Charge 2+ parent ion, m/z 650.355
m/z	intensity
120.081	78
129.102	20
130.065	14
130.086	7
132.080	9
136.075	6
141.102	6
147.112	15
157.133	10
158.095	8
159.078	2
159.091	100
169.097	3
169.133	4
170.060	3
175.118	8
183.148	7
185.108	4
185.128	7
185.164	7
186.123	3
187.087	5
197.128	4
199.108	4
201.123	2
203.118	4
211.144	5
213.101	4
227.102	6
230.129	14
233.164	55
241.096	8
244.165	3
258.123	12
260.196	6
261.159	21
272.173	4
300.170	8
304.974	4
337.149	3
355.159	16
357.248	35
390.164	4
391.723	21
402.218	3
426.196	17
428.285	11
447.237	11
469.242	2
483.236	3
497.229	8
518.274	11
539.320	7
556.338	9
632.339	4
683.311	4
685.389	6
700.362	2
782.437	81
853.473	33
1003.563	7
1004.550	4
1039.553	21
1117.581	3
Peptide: FLWAPEQAPLK
Assignment confidence: secure, 99%
Molecular formula: C64H94N14O15
Monoisotopic mass: 1298.7023 Da
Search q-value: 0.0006
Protein's organism: Mus musculus
Stretches of unproven order: F1-L2
Fragment matches:
120.081	78	imm(F)
129.102	20	y1-H2O
130.065	14	unassigned
130.086	7	y1-NH3
132.080	9	unassigned
136.075	6	unassigned
141.102	6	internal AP-CO
147.112	15	y1
157.133	10	unassigned
158.095	8	unassigned
159.078	2	unassigned
159.091	100	imm(W)
169.097	3	internal AP
169.133	4	unassigned
170.060	3	unassigned
175.118	8	unassigned
183.148	7	internal PL-CO
185.108	4	unassigned
185.128	7	unassigned
185.164	7	unassigned
186.123	3	unassigned
187.087	5	unassigned
197.128	4	unassigned
199.108	4	internal PE-CO
201.123	2	unassigned
203.118	4	unassigned
211.144	5	internal PL
213.101	4	unassigned
227.102	6	internal PE
230.129	14	internal WA-CO
233.164	55	a2
241.096	8	unassigned
244.165	3	unassigned
258.123	12	internal WA
260.196	6	y2
261.159	21	b2
272.173	4	internal LW-CO
300.170	8	internal LW
304.974	4	unassigned
337.149	3	internal PEQ-H2O
355.159	16	internal PEQ
357.248	35	y3
390.164	4	unassigned
391.723	21	y7^2
402.218	3	unassigned
426.196	17	internal APEQ
428.285	11	y4
447.237	11	b3
469.242	2	unassigned
483.236	3	unassigned
497.229	8	unassigned
518.274	11	b4
539.320	7	y5-NH3
556.338	9	y5
632.339	4	unassigned
683.311	4	unassigned
685.389	6	y6
700.362	2	unassigned
782.437	81	y7
853.473	33	y8
1003.563	7	unassigned
1004.550	4	unassigned
1039.553	21	y9
1117.581	3	unassigned

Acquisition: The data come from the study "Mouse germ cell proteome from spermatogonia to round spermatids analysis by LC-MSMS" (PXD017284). The specimen is from Mus musculus. The digest was prepared with trypsin. Measured on Q Exactive HF (HCD).